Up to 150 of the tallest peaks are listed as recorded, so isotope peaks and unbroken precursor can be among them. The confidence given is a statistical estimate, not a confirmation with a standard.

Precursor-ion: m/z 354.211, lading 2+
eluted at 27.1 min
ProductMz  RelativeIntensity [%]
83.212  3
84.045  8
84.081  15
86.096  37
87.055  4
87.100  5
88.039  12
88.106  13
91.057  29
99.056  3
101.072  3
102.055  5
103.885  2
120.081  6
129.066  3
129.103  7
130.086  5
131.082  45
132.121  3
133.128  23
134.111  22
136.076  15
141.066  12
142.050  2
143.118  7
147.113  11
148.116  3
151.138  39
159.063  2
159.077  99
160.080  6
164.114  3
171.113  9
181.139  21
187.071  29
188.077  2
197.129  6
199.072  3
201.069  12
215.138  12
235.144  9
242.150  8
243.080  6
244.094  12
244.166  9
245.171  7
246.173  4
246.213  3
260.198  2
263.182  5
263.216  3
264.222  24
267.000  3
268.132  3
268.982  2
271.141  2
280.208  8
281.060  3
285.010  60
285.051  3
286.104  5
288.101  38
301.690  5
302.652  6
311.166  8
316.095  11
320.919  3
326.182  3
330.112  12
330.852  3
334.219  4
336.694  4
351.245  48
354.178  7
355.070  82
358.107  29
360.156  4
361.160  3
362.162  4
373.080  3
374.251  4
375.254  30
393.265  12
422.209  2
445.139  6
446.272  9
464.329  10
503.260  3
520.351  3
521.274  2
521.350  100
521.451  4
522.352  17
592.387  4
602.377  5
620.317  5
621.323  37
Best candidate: DAGLAVR[Label:13C(6)] (prob. 0.99)
Modified residues: a heavy SILAC label on R7; Formula: C23[13C]6H52N10O10; Calculated monoisotopic mass: 706.4069 Da; Share of listed intensity explained: 34%; Bond coverage: 6 of 6; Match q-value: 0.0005; Organism: Homo sapiens; Observed mass: 706.407 Da
Fragment assignments: 86.096 = imm L/I; 87.100 = imm L/I 13C; 88.039 = a1; 159.077 = a2; 160.080 = a2 13C; 164.114 = y1-NH3; 181.139 = y1; 187.071 = b2; 242.150 = int. AGL; 244.094 = b3; 263.182 = y2-NH3; 280.208 = y2; 334.219 = y3-NH3; 351.245 = y3; 464.329 = y4; 521.350 = y5; 522.352 = y5 13C; 592.387 = y6

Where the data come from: The sample comes from Homo sapiens. Sample conditions: strain: HAP1; material: cells; dose: 5 µM; time: 4 hours; extract: diGly (ubiquitin remnant) peptide enrichment. The protein sample was treated with trypsin for digestion. The spectra come from Q Exactive Plus, and fragmentation was by HCD.